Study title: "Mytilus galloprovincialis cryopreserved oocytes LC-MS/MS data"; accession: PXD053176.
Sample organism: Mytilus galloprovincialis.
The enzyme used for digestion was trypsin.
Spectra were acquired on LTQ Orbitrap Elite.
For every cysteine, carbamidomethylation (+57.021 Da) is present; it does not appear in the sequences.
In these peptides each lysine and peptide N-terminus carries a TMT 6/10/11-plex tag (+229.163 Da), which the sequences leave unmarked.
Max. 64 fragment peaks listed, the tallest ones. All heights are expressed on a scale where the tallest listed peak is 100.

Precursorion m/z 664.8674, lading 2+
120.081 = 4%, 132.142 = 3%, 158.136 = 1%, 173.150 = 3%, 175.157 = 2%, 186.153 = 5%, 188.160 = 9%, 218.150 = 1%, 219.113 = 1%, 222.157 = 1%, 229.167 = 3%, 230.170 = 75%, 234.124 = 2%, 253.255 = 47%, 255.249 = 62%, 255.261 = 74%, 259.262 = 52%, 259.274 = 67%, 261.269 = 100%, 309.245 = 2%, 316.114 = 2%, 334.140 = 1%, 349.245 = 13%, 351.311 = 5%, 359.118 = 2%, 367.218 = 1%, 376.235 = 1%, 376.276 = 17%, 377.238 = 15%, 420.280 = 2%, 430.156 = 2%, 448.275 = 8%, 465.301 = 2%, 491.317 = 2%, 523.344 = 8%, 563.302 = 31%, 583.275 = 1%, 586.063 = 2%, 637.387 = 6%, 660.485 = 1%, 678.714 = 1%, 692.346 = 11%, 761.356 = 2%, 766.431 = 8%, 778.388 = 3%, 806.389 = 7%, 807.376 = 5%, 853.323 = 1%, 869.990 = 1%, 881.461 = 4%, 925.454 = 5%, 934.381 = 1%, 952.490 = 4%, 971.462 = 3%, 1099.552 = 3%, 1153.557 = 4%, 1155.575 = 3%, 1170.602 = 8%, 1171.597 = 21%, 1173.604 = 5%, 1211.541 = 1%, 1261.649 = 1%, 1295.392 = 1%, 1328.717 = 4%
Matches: {"FADENFK": "99%"}
Mods: only the fixed ones | Monoisotopic mass: 1327.7178 Da | Precursor error: +1.8 ppm | Protein match: Peptidyl-prolyl cis-trans isomerase (MGAL_10B022338, A0A8B6C6Z2) | Organism: Mytilus galloprovincialis | Observed mass: 1327.720 Da | Residues whose order the peaks leave open: none
Peak identities:
- 230.170: tag ion
- 563.302: b3
- 376.276: y1
- 377.238: b1
- 349.245: a1
- 692.346: b4
- 523.344: y2
- 766.431: y4
- 448.275: b2
- 806.389: b5
- 637.387: y3
- 952.490: y6
- 1328.717: parent
- 881.461: y5
- 120.081: immonium F
- 778.388: a5
- 420.280: a2